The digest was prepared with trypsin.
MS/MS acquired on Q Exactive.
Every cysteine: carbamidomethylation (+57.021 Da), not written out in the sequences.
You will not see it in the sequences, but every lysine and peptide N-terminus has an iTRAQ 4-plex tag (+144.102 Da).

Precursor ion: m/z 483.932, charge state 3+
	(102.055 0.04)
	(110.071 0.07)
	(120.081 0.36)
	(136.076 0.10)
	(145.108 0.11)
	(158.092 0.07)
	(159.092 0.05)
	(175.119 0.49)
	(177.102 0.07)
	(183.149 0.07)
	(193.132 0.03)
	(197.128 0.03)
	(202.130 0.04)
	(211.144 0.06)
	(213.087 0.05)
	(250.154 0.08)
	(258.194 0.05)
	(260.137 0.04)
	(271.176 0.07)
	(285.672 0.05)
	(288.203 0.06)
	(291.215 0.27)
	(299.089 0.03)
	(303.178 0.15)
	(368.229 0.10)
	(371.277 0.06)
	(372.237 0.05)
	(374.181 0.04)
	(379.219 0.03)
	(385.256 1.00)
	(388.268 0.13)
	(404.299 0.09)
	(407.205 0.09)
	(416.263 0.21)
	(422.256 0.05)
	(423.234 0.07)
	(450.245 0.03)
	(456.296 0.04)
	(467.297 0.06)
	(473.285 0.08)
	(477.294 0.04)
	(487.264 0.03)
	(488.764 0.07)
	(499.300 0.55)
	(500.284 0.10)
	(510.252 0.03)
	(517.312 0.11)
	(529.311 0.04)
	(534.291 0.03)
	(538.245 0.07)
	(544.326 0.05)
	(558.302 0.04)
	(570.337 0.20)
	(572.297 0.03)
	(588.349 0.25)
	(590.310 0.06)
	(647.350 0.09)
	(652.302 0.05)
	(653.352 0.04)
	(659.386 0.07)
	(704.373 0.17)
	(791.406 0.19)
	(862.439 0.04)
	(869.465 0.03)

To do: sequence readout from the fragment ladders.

Charge 3+ and m/z 483.932 put the neutral mass of the precursor at 1448.774 Da.

With water plus a proton (19.018) as the starting point, the y ladder from the C-terminus reads:
y1 175.119: +156.101 = R
y2 288.203: +113.084 = L/I
y3 385.256: +97.053 = P
y4 500.284: +115.028 = D
y5 647.350: +147.066 = F
y6 704.373: +57.023 = G
y7 791.406: +87.033 = S
y8 862.439: +71.033 = A
Interval from the last y ion to the full peptide (MH+): 587.34 = a gap, left open

From the N-terminus, the b series, with one proton (1.007) as its origin:
b1 202.130: +201.123 = G with the terminal +144.10
b2 303.178: +101.048 = T
b3 416.263: +113.085 = L/I
b4 517.312: +101.049 = T
b5 588.349: +71.037 = A
b6 659.386: +71.037 = A

We match the spectrum to GTITAASGFDPLR, calculated mass 1448.775 Da. Caveat: nothing in these steps tells L from I.

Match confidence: very strong
Ion assignments:
y1: 175.119
y2: 288.203
y3: 385.256
y3²⁺: 193.132
y4: 500.284
y5: 647.350
y6: 704.373
y7: 791.406
y8: 862.439
b1: 202.130
b2: 303.178
b3: 416.263
b4: 517.312
b5: 588.349
b6: 659.386
y1-NH3: 158.092
y2-NH3: 271.176
y3-NH3: 368.229
b4-H2O: 499.300
b5-H2O: 570.337
a3: 388.268
PL-CO internal: 183.149
PL internal: 211.144
DP internal: 213.087
F immonium: 120.081
whole tag: 145.108